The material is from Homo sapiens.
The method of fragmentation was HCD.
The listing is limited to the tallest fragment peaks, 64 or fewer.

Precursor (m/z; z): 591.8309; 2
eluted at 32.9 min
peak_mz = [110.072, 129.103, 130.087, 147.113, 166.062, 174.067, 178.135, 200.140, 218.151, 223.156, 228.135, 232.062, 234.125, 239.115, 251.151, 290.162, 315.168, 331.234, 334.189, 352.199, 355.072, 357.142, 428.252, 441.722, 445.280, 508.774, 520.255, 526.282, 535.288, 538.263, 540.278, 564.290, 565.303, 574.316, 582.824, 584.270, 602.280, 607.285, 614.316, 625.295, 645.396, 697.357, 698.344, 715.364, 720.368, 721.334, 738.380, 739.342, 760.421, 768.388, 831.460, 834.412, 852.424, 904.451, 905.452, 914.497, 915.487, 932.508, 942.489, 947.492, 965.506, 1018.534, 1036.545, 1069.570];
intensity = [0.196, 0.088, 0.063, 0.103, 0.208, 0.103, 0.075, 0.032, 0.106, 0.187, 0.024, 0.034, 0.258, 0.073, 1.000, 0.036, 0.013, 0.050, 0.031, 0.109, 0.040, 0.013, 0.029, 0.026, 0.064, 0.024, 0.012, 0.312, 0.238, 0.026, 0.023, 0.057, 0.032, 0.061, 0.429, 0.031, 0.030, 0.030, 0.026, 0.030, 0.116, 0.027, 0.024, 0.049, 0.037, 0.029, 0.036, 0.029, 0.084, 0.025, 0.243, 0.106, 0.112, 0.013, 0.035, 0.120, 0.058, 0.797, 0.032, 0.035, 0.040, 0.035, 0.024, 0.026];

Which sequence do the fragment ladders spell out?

Precursor: m/z 591.8309; charge: 2+; neutral mass: 1181.647 Da.

y-ion ladder, read starting at the C-terminus, from H2O plus a proton (19.018):
y1 147.113: +128.095 = K
y2 218.151: +71.038 = A
y3 331.234: +113.083 = L/I
y4 445.280: +114.046 = N
y6 645.396: +200.116 = a gap consistent with L/I + S, or T + V
y7 760.421: +115.025 = D
y8 831.460: +71.039 = A
y9 932.508: +101.048 = T
y10 1069.570: +137.062 = H
The whole peptide (MH+) lies 113.08 above the last y ion, matching L/I

Starting from a proton (1.007), the b series reads from the N-terminus:
b2 251.151: +250.144 = a gap consistent with H + L/I
b3 352.199: +101.048 = T
b 538.263: +186.064 = a gap consistent with W, or A + D, or E + G
b 625.295: +87.032 = S
b 738.380: +113.085 = L/I
b 852.424: +114.044 = N
b 965.506: +113.082 = L/I
b 1036.545: +71.039 = A
Delta (MH+ - H2O - last b): 128.10 = K

The spectrum is assigned to LHTADSLNLAK, calculated mass 1181.640 Da. The masses do not tell L from I, so that choice is not read from the ladders.

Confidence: 99%
Peak annotations: 251.151 [b2] | 932.508 [y9] | 582.824 [p-H2O 2+] | 526.282 [y10-H2O 2+] | 831.460 [y8] | 535.288 [y10 2+] | 110.072 [imm(H)] | 223.156 [a2] | 914.497 [y9-H2O] | 645.396 [y6] | 852.424 [b8] | 352.199 [b3] | 218.151 [y2] | 834.412 [b8-H2O] | 147.113 [y1] | 129.103 [y1-H2O] | 760.421 [y7] | 239.115 [HT internal] | 445.280 [y4] | 130.087 [y1-NH3] | 915.487 [y9-NH3] | 331.234 [y3] | 965.506 [b9] | 720.368 [b7-H2O] | 738.380 [b7] | 1018.534 [b10-H2O] | 947.492 [b9-H2O] | 200.140 [y2-H2O] | 334.189 [b3-H2O] | 607.285 [b6-H2O] | 625.295 [b6] | 428.252 [y4-NH3] | 1069.570 [y10] | 538.263 [b5] | 228.135 [LN internal] | 1036.545 [b10] | 315.168 [SLN internal] | 520.255 [b5-H2O]